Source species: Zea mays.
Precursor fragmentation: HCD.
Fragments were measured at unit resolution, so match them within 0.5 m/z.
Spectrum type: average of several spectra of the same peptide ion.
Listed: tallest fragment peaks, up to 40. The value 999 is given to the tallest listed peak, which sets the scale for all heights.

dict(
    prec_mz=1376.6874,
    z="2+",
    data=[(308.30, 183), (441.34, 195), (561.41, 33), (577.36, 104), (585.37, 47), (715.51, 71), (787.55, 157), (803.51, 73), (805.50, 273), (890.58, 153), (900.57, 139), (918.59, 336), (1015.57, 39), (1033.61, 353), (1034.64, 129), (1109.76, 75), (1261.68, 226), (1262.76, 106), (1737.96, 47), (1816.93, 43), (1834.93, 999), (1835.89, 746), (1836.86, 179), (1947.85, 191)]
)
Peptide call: PIDN[Deamidated]GPPILPEAYLDISGSSINPSER
Match probability: 90%
Not ruled out: nothing close
Residues the ladder does not order: P1-N4, G5-I8, E11-L14, D15-I16, S17-S20, I21-R26
Assigned peaks: {"y17": 1834.93, "y17 13C": 1835.89, "y10": 1033.61, "b9": 918.59, "b8": 805.50, "y12": 1261.68, "b4": 441.34, "y18": 1947.85, "b3-H2O": 308.30, "b8-H2O": 787.55, "a9": 890.58, "b9-H2O": 900.57, "y10 13C": 1034.64, "y12 13C": 1262.76, "b6-H2O": 577.36, "y6": 715.51, "y5-NH3": 585.37, "y16": 1737.96, "y17-H2O": 1816.93}